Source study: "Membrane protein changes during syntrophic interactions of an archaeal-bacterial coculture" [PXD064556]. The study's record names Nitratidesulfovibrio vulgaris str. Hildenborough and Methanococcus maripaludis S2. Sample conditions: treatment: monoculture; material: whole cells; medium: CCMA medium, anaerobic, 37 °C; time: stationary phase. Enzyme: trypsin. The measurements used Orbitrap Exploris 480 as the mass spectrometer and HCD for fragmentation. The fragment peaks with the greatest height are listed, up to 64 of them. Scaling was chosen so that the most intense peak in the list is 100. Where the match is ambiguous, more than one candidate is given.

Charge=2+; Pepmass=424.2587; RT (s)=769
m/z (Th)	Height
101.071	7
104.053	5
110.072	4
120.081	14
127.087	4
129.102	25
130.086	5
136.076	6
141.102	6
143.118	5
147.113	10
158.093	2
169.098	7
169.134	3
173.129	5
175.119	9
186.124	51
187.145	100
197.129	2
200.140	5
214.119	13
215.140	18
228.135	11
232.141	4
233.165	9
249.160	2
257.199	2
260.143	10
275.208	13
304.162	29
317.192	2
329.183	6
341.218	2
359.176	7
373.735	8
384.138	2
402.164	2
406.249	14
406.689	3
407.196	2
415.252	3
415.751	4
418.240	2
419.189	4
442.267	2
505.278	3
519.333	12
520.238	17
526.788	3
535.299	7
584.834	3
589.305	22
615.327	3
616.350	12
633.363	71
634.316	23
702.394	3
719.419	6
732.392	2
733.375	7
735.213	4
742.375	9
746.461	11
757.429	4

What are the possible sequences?
TLNLMKK (99%)

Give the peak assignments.
Imm-M 104.053
y1-18 129.102
y1-17 130.086
y1 147.113
a2 187.145
b2-18 197.129
internal LN-28 200.140
b2 215.140
internal LN 228.135
y2-18 257.199
internal MK 260.143
y2 275.208
y5^2 317.192
b3 329.183
internal LNL 341.218
internal NLM 359.176
y6^2 373.735
y3 406.249
precursor-18^2 415.252
b4 442.267
y4 519.333
y5-17 616.350
y6 746.461

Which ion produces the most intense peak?
Peak at m/z 187.145, assigned a2: the first 2 residues (TL), charge 1+, minus CO.

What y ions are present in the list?
y1, y2, y3, y4, y5 and y6.

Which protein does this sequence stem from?
2-hydroxyacid dehydrogenase, D-isomer specific (MMP0870, Q6LYW5, Methanococcus maripaludis), residues 221 to 227.

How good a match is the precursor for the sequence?
Calc. m/z 424.2571, error +3.7 ppm.